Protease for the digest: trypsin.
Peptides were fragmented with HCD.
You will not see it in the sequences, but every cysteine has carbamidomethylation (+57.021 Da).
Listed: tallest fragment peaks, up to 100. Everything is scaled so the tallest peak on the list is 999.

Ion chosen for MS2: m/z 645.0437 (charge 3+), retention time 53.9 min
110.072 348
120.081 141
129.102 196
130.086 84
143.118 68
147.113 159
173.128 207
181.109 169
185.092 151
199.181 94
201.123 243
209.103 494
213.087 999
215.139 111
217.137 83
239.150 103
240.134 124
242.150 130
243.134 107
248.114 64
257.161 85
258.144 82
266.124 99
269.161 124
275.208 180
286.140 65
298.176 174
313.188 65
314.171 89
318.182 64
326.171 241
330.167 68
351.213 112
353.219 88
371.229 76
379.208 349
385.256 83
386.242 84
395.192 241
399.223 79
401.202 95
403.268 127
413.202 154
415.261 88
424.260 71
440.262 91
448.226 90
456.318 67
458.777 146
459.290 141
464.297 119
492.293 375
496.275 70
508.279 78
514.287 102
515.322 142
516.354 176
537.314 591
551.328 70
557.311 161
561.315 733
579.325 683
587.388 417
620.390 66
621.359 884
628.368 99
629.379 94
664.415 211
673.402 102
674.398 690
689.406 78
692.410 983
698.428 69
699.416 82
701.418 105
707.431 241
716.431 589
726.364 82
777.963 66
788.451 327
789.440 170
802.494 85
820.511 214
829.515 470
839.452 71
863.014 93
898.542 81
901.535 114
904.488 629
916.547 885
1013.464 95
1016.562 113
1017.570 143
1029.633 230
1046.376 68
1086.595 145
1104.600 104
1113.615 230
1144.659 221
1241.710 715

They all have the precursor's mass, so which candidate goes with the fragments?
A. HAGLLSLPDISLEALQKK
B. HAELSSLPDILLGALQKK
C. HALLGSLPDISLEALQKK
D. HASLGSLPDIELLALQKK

Answer A: HAGLLSLPDISLEALQKK.

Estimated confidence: 99%
Peak identities: {"y1": 147.11, "y2": 275.21, "y3": 403.27, "y4": 516.35, "y5": 587.39, "y6": 716.43, "y7": 829.52, "y7^2": 415.26, "y8": 916.55, "y8^2": 458.78, "y9": 1029.63, "y9^2": 515.32, "y10": 1144.66, "y11": 1241.71, "y11^2": 621.36, "y14^2": 777.96, "y16^2": 863.01, "b2": 209.10, "b3": 266.12, "b4": 379.21, "b5": 492.29, "b6": 579.33, "b7": 692.41, "b9": 904.49, "b10": 1017.57, "b11": 1104.60, "y1-H2O": 129.10, "y1-NH3": 130.09, "y3-H2O": 385.26, "y3-NH3": 386.24, "b3-H2O": 248.11, "b6-H2O": 561.32, "b7-H2O": 674.40, "b11-H2O": 1086.60, "a2": 181.11, "a4": 351.21, "a5": 464.30, "a6": 551.33, "a7": 664.42, "internal LS-CO": 173.13, "internal PD-CO": 185.09, "internal LS": 201.12, "internal PD": 213.09, "internal LE-CO": 215.14, "internal LQ": 242.15, "internal LE": 243.13, "internal QK": 257.16, "internal SLP": 298.18, "internal ALQ": 313.19, "internal LEA": 314.17, "internal LPD": 326.17, "internal SLE": 330.17, "internal GLLS": 371.23, "internal SLEA": 401.20, "internal SLPD": 413.20, "imm H": 110.07}